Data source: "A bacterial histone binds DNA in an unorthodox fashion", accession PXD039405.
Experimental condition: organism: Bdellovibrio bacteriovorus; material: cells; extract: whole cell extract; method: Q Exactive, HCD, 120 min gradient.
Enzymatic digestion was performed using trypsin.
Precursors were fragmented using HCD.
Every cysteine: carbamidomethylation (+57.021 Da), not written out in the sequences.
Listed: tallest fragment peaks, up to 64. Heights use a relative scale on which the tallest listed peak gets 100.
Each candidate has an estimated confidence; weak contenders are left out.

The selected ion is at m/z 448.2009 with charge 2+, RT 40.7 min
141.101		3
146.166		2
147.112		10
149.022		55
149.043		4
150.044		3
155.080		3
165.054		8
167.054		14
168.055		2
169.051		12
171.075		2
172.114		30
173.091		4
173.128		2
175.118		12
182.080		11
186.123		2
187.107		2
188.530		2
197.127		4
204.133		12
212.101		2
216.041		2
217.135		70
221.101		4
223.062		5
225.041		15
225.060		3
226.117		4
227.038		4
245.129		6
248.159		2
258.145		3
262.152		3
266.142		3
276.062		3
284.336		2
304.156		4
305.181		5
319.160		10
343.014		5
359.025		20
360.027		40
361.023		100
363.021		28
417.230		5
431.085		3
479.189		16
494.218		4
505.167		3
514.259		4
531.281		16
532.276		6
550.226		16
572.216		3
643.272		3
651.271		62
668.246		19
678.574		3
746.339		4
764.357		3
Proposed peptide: MITACDGK (90%)
Precursor error: -7.4 ppm
Bond coverage: 7 of 7
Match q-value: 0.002
From protein: Polysialic acid capsule expression protein (kpsF, Q6MPN9)
Location: 36-43
Precursor neutral mass: 894.387 Da
Peak annotations: 147.112 -> y1, 204.133 -> y2, 319.160 -> y3, 479.189 -> y4, 550.226 -> y5, 651.271 -> y6, 764.357 -> y7, 245.129 -> b2, 186.123 -> y2-H2O, 187.107 -> y2-NH3, 746.339 -> y7-H2O, 217.135 -> a2